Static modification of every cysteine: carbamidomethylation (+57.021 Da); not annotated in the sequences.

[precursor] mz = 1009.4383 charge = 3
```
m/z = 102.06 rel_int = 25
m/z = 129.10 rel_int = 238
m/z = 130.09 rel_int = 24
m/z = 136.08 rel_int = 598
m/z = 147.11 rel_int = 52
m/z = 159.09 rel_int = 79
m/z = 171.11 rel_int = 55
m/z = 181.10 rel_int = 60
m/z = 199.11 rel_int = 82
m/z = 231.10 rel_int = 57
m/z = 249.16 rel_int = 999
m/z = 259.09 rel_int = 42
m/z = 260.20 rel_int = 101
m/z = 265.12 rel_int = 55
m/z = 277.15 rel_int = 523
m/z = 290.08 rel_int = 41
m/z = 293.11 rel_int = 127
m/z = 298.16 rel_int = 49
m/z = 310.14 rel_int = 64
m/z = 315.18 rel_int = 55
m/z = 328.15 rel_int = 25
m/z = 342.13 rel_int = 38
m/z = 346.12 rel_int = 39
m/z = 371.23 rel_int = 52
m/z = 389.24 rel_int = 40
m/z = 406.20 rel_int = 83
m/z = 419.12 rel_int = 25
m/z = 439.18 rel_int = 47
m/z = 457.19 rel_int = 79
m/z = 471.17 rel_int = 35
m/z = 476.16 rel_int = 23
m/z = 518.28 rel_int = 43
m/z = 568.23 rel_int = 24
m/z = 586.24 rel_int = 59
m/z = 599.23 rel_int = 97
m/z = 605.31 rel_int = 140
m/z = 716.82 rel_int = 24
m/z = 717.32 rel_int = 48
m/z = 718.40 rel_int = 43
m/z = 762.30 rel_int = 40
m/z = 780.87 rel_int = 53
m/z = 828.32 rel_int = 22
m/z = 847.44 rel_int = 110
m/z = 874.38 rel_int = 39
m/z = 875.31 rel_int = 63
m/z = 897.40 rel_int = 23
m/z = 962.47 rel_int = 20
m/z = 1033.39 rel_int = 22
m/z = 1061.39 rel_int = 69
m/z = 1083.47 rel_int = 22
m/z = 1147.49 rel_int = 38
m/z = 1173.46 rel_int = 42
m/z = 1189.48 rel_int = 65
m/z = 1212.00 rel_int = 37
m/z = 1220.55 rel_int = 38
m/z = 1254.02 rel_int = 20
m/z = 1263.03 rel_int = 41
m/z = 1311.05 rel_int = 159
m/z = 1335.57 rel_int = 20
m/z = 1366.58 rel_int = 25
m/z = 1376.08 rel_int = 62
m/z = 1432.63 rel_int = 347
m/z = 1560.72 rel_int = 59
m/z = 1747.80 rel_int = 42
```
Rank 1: IYEPTEEECEWKPDEEDEISEELK
Probability correct: 99%
Chemical formula: C130H192N28O53S; Error: +0.7 ppm; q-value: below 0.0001; From protein: Nucleosome assembly protein 1-like 1 (NAP1L1, P55209); Residues: 124-147; Residues whose order the peaks leave open: I1-Y2, P4-T5, E7-W11
Labelled peaks: 147.11 y(1), 260.20 y(2), 389.24 y(3), 518.28 y(4), 605.31 y(5), 718.40 y(6), 847.44 y(7), 962.47 y(8), 1220.55 y(10), 1335.57 y(11), 1432.63 y(12), 716.82 y(12) 2+, 1560.72 y(13), 780.87 y(13) 2+, 1147.49 y(18) 2+, 1212.00 y(19) 2+, 1311.05 y(21) 2+, 874.38 y(21) 3+, 277.15 b(2), 406.20 b(3), 129.10 y(1)-H2O, 130.09 y(1)-NH3, 371.23 y(3)-H2O, 1254.02 y(20)-NH3 2+, 1366.58 y(22)-H2O 2+, 249.16 a(2), 171.11 internal PT-CO, 181.10 internal PT-H2O, 199.11 internal PT, 231.10 internal TE, 259.09 internal EE, 265.12 internal YE-CO, 290.08 internal EC, 293.11 internal YE, 310.14 internal EPT-H2O, 315.18 internal WK, 328.15 internal EPT, 342.13 internal PDE, 346.12 internal SEE, 419.12 internal EEC, 457.19 internal EPTE, 471.17 internal PDEE, 476.16 internal CEW, 586.24 internal PTEEE, 102.06 Imm-E, 136.08 Imm-Y, 159.09 Imm-W

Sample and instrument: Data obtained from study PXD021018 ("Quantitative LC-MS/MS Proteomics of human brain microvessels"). Sample origin: Homo sapiens. Sample details: material: brain microvessels; extract: tryptic peptides (FASP). The proteins underwent trypsin digestion. MS instrument: Q Exactive HF | fragmentation: HCD.